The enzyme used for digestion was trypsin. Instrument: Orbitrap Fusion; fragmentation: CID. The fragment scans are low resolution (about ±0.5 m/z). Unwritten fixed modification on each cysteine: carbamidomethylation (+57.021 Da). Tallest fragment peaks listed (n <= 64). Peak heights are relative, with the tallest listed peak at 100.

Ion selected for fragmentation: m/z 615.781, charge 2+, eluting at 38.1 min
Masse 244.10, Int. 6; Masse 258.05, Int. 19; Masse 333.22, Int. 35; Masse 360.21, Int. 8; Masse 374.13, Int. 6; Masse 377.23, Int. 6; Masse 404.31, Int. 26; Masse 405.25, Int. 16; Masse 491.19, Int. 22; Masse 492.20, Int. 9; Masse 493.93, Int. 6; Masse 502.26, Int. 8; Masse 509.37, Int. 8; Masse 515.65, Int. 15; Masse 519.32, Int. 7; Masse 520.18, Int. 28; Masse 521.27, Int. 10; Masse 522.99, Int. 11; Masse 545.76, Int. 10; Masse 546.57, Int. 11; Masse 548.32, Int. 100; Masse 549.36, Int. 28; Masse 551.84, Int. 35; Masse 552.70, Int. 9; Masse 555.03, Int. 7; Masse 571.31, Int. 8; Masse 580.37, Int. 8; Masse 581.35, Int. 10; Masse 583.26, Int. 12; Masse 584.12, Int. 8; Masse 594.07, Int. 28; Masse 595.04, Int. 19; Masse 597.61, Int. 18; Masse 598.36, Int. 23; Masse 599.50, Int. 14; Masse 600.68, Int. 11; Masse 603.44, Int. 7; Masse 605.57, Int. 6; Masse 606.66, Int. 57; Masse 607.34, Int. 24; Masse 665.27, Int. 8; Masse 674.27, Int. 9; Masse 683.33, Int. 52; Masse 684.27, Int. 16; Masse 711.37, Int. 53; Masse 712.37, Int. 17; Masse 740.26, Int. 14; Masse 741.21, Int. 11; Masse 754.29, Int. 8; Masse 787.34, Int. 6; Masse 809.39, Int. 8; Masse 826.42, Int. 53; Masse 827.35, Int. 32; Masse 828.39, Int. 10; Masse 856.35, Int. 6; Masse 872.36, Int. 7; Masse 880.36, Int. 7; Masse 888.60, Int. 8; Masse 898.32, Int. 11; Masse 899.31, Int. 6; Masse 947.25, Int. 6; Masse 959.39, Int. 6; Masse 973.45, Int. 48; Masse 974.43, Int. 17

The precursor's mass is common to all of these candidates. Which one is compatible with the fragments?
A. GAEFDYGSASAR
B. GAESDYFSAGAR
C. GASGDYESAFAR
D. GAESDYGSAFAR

Answer A: GAEFDYGSASAR. Count the b and y ions that match: 14 for A, 4 for B, 1 for C and 3 for D.

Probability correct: 0.99
Fragment matches: 258.05 b3, 333.22 y3, 377.23 a4, 404.31 y4, 405.25 b4, 491.19 y5, 502.26 b5-H2O, 520.18 b5, 521.27 b5 iso1, 548.32 y6, 549.36 y6 iso1, 551.84 y10^2, 606.66 p-H2O^2, 665.27 b6-H2O, 683.33 b6, 684.27 b6 iso1, 711.37 y7, 712.37 y7 iso1, 740.26 b7, 826.42 y8, 880.36 b9-H2O, 898.32 b9, 899.31 b9 iso1, 973.45 y9, 974.43 y9 iso1